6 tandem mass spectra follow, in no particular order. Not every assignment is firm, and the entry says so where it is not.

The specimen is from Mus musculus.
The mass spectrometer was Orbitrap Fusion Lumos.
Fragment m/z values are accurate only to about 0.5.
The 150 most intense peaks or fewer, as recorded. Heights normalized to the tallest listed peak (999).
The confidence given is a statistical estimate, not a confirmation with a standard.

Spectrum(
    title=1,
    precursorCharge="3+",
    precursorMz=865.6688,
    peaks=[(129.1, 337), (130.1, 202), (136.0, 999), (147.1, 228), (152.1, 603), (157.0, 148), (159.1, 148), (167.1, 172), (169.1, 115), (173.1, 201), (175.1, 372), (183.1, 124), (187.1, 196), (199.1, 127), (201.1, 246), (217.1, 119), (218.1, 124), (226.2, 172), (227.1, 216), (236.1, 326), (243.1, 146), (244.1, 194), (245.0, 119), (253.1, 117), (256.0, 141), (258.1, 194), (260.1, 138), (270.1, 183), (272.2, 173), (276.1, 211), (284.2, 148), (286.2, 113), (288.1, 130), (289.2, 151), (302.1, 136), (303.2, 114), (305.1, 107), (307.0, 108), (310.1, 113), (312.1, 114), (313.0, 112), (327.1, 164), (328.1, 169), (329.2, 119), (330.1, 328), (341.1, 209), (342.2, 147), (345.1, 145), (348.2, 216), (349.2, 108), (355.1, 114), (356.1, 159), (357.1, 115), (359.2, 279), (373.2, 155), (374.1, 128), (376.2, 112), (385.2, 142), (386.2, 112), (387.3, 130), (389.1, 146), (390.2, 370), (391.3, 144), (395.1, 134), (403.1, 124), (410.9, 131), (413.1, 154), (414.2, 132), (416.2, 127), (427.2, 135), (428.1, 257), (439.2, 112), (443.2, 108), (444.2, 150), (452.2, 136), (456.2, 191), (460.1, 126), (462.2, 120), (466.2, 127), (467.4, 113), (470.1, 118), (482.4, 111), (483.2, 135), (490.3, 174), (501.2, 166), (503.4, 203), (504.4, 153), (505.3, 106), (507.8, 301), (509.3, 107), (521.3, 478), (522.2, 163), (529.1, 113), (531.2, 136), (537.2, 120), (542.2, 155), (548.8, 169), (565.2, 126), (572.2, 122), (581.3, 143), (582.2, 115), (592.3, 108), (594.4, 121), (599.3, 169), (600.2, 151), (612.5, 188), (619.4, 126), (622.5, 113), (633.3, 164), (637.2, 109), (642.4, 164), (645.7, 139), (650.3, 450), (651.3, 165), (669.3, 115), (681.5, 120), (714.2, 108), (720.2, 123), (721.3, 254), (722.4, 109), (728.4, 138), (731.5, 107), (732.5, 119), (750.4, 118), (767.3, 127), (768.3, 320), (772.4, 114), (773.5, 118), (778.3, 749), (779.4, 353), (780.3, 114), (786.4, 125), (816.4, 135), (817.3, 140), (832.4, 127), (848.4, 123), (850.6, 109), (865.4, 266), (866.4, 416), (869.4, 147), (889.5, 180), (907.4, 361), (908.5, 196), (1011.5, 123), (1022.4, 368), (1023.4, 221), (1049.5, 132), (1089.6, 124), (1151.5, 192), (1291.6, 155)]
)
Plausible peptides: {"LSSNCS(+79.97)GVEGDVTDEDEGAEMSQR": 0.45, "LSSNCSGVEGDVT(+79.97)DEDEGAEMSQR": 0.35, "LSS(+79.97)NCSGVEGDVTDEDEGAEMSQR": 0.10}
The peaks do not settle the modification site.
Species: Mus musculus
Identified fragments for the leading candidate:
* 152.1 = y2(2+)
* 175.1 = y1
* 183.1 = b2-18
* 201.1 = b2
* 270.1 = b3-18
* 286.2 = y2-17
* 288.1 = b3
* 303.2 = y2
* 373.2 = y3-17
* 385.2 = b4-17
* 390.2 = y3
* 507.8 = b10(2+)
* 521.3 = y4
* 522.2 = y4 M+1
* 633.3 = y5-17
* 650.3 = y5
* 651.3 = y5 M+1
* 721.3 = y6
* 722.4 = y6 M+1
* 778.3 = y7
* 779.4 = y7 M+1
* 907.4 = y8
* 908.5 = y8 M+1
* 1022.4 = y9
* 1023.4 = y9 M+1
* 1151.5 = y10

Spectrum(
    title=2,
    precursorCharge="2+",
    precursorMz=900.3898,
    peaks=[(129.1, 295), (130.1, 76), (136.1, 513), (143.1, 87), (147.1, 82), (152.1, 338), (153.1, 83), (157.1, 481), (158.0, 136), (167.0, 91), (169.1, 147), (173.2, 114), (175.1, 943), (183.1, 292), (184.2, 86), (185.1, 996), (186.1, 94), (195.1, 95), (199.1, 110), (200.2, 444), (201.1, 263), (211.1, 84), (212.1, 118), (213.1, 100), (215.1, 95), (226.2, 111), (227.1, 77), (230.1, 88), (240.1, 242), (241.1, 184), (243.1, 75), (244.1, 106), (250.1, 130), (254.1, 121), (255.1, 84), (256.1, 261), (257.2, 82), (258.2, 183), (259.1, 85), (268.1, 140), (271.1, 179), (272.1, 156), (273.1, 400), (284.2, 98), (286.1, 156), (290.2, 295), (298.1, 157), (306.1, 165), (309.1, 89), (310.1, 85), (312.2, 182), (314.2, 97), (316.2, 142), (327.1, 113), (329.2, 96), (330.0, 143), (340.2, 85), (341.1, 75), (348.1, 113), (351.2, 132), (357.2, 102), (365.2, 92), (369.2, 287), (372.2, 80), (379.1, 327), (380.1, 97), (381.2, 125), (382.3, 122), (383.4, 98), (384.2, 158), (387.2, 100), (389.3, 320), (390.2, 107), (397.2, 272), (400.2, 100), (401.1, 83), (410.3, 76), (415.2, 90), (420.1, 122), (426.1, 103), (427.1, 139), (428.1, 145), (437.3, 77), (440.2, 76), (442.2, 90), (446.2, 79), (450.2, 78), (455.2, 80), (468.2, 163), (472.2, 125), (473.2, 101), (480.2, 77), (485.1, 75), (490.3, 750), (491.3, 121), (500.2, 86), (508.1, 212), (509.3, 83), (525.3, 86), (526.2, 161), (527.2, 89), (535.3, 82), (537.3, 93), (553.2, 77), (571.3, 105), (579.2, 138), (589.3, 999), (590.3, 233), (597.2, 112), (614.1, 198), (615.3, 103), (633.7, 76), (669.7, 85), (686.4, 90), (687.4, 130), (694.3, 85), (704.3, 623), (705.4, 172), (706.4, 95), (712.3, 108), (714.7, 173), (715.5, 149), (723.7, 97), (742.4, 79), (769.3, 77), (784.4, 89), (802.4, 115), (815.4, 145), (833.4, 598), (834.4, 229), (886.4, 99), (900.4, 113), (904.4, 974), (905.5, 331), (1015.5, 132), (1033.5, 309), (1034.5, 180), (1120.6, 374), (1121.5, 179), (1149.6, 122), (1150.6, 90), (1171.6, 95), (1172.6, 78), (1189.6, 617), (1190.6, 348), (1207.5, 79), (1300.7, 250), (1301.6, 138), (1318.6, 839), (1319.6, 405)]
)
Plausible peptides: {"LAAQES(+79.97)SEAEDVTVDR": 0.85, "LAAQESS(+79.97)EAEDVTVDR": 0.15}
The peaks do not settle the modification site.
PTMs: phosphorylation on S6
Formula: C69H115N20O34P
Species: Mus musculus
Identified fragments for the leading candidate:
* 157.1 = a2 or y1-18
* 167.0 = b2-18
* 175.1 = y1
* 185.1 = b2
* 256.1 = b3
* 273.1 = y2-17
* 290.2 = y2
* 372.2 = y3-17
* 384.2 = b4
* 389.3 = y3
* 390.2 = y3 M+1
* 490.3 = y4
* 491.3 = y4 M+1
* 571.3 = y5-18
* 589.3 = y5
* 590.3 = y5 M+1
* 686.4 = y6-18
* 687.4 = y6-17
* 704.3 = y6
* 705.4 = y6 M+1
* 815.4 = y7-18
* 833.4 = y7
* 834.4 = y7 M+1
* 904.4 = y8
* 905.5 = y8 M+1
* 1015.5 = y9-18
* 1033.5 = y9
* 1034.5 = y9 M+1
* 1120.6 = y10
* 1121.5 = y10 M+1
* 1189.6 = y11-98
* 1190.6 = y11-98 M+1
* 1318.6 = y12-98
* 1319.6 = y12-98 M+1

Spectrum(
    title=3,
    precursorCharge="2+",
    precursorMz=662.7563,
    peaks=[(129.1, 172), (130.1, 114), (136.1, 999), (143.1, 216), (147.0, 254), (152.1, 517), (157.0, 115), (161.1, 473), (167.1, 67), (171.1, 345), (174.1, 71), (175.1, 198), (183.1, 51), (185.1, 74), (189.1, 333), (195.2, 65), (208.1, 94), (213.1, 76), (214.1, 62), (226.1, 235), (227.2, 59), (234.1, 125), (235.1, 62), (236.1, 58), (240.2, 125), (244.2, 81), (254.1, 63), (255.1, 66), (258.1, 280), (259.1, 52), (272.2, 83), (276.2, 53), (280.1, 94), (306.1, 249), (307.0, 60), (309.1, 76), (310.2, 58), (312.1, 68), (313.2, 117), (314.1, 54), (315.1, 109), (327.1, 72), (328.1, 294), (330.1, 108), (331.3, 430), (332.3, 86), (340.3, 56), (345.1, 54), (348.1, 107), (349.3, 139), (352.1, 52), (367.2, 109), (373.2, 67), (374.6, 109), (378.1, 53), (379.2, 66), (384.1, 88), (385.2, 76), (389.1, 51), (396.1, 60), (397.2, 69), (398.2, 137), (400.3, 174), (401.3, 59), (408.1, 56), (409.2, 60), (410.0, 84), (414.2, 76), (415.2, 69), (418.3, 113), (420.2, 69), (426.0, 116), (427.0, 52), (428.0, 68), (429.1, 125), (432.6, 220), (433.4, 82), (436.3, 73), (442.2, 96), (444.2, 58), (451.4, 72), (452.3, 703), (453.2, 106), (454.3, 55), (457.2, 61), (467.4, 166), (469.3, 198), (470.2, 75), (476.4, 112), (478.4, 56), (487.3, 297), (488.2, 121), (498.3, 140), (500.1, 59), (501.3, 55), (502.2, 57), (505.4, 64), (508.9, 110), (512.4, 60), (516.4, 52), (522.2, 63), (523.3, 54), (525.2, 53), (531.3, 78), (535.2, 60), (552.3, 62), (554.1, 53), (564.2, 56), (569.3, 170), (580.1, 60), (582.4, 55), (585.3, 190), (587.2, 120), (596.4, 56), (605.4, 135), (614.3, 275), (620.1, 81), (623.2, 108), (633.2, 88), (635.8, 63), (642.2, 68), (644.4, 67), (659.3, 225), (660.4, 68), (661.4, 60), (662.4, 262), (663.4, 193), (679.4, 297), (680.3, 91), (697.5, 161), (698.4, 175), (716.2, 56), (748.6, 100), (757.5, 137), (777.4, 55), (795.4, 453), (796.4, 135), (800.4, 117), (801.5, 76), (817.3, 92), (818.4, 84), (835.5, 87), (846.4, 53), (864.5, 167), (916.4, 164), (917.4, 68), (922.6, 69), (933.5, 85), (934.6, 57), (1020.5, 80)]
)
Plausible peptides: {"TSSSS(+79.97)PLSS(+79.97)PSK": 0.70, "TSSS(+79.97)SPLSS(+79.97)PSK": 0.15, "TSSSS(+79.97)PLS(+79.97)SPSK": 0.10}
The peaks do not settle the modification site.
Species: Mus musculus
Identified fragments for the leading candidate:
* 129.1 = y1-18
* 147.0 = y1
* 161.1 = a2
* 171.1 = b2-18
* 189.1 = b2
* 234.1 = y2
* 258.1 = b3-18
* 276.2 = b3
* 331.3 = y3
* 398.2 = y7(2+)
* 400.3 = y4-98
* 401.3 = y4-98 M+1
* 487.3 = y5-98
* 488.2 = y5-98 M+1
* 498.3 = y4
* 502.2 = a5
* 585.3 = y5
* 697.5 = y7-98
* 698.4 = y6
* 777.4 = y7-18
* 795.4 = y7
* 796.4 = y7 M+1
* 864.5 = y8-98

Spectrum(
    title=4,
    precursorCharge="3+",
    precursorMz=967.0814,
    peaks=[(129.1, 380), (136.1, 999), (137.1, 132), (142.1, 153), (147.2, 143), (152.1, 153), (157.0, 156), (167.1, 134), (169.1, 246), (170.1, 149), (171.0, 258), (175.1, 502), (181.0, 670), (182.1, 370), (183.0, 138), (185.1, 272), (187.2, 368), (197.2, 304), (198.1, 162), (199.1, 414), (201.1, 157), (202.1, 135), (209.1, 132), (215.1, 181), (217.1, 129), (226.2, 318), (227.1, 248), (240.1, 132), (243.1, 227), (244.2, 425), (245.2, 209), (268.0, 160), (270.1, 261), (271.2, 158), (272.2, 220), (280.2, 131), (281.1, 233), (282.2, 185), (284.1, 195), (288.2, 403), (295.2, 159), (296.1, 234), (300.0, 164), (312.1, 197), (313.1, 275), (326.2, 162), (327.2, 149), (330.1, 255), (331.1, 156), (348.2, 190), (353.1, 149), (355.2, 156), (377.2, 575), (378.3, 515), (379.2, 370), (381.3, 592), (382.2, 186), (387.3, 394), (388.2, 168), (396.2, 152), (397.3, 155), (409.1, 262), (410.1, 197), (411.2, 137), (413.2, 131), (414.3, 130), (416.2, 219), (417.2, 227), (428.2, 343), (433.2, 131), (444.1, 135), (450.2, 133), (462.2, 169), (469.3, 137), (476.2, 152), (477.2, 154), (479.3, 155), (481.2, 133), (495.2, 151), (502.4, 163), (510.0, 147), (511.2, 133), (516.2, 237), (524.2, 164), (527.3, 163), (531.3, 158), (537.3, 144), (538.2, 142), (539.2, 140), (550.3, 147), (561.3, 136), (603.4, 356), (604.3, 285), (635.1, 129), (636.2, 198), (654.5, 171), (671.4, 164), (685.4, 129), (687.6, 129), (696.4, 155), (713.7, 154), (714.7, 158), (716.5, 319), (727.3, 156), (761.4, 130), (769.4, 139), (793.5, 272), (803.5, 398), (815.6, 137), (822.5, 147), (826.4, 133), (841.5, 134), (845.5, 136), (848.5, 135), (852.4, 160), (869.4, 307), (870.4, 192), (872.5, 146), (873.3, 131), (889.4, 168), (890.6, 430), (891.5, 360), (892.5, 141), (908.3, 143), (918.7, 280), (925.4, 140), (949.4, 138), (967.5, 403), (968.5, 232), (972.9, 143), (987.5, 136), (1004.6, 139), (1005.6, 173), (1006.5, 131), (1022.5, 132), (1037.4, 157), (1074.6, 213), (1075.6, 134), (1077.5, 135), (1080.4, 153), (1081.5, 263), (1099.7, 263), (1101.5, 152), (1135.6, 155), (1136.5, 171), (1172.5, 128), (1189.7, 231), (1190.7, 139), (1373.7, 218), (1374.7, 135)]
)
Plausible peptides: {"LTSNQSQGSALDKS(+79.97)DDS(+79.97)DSSLSEVLR": 0.35, "LTSNQS(+79.97)QGSALDKSDDS(+79.97)DSSLSEVLR": 0.20, "LTSNQS(+79.97)QGS(+79.97)ALDKSDDSDSSLSEVLR": 0.15, "LTSNQSQGS(+79.97)ALDKSDDS(+79.97)DSSLSEVLR": 0.10}
The peaks do not settle the modification site.
Identified fragments for the leading candidate:
* 175.1 = y1
* 187.2 = a2
* 197.2 = b2-18
* 215.1 = b2
* 288.2 = y2
* 387.3 = y3
* 416.2 = b4
* 516.2 = y4
* 527.3 = b5-17
* 603.4 = y5
* 716.5 = y6
* 803.5 = y7
* 890.6 = y8
* 1005.6 = y9
* 1006.5 = y9 M+1
* 1172.5 = y10

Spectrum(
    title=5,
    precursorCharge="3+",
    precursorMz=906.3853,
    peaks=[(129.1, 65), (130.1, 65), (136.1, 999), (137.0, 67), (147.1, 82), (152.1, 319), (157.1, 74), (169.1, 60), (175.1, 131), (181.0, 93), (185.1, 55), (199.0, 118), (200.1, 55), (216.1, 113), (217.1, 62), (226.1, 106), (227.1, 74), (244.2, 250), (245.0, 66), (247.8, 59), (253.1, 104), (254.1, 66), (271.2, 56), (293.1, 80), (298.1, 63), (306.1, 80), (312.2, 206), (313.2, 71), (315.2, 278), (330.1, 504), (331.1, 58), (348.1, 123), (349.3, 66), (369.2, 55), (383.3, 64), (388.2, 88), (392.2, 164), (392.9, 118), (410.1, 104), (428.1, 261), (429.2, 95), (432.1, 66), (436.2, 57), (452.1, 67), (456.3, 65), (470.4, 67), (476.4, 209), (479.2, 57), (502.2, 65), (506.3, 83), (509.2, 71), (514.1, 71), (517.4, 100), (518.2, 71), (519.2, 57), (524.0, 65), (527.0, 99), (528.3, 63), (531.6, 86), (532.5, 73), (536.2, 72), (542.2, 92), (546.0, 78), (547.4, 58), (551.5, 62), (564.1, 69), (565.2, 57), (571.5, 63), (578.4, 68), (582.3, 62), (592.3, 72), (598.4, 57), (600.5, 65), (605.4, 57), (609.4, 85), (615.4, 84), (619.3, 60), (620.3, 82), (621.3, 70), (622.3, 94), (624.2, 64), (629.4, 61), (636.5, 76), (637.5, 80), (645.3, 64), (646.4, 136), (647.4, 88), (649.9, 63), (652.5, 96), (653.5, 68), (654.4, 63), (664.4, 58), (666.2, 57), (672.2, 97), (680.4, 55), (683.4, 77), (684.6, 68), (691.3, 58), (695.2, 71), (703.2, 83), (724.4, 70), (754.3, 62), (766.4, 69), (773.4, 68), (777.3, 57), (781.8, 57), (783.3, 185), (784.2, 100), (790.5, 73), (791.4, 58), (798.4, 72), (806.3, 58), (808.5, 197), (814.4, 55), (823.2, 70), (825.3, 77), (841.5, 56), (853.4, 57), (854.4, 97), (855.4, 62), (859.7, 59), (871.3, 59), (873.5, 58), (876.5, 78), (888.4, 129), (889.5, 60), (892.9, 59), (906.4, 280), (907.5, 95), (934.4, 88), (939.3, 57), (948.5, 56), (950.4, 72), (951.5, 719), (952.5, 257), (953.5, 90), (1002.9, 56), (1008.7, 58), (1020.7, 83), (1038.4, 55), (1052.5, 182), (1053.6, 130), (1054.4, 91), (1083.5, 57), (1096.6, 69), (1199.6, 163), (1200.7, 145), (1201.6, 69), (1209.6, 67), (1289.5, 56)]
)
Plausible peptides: no peptide assigned

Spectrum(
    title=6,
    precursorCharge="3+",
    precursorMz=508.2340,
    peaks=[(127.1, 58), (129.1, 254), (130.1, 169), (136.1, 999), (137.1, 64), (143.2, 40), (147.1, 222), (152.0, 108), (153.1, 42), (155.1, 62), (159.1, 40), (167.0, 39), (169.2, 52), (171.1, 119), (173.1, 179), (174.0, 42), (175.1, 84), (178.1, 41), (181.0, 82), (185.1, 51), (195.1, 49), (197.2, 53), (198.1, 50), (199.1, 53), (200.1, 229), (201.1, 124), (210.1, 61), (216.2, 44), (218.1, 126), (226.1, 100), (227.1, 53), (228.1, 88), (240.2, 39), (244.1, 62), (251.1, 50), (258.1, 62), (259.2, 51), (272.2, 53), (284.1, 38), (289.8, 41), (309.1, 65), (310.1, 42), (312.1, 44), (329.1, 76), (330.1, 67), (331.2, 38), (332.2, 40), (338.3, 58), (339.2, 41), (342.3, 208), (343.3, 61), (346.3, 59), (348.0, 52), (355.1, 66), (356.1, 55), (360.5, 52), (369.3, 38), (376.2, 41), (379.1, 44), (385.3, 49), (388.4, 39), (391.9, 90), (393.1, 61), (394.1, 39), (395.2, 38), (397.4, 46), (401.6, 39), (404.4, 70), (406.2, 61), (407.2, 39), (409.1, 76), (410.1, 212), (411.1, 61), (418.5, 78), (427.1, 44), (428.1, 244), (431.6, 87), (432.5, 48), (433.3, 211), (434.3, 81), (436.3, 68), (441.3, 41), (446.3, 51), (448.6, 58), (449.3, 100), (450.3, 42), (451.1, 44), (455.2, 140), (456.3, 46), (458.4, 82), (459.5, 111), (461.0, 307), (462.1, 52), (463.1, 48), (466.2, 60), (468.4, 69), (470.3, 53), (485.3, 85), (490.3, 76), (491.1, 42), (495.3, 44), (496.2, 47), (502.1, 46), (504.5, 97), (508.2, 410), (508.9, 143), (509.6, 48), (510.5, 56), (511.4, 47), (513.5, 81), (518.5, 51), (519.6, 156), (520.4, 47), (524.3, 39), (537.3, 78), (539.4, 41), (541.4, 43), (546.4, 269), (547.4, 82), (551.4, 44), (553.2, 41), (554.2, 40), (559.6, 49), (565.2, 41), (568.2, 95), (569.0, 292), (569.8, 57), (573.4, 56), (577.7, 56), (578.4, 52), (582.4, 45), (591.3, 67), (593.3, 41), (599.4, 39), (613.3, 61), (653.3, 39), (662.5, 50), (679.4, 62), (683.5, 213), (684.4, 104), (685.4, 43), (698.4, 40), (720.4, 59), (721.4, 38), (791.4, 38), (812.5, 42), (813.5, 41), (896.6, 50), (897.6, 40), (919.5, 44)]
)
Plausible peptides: {"TS(+79.97)TQENVHLSQAK": 0.70, "T(+79.97)STQENVHLSQAK": 0.20, "TST(+79.97)QENVHLSQAK": 0.10}
The peaks do not settle the modification site.
Species: Mus musculus
Identified fragments for the leading candidate:
* 129.1 = y1-18
* 147.1 = y1
* 171.1 = b2-98
* 200.1 = y2-18
* 218.1 = y2
* 342.3 = y6(2+)
* 346.3 = y3
* 391.9 = y7(2+)
* 433.3 = y4
* 434.3 = y4 M+1
* 513.5 = y9(2+)
* 546.4 = y5
* 547.4 = y5 M+1
* 683.5 = y6
* 684.4 = y6 M+1
* 896.6 = y8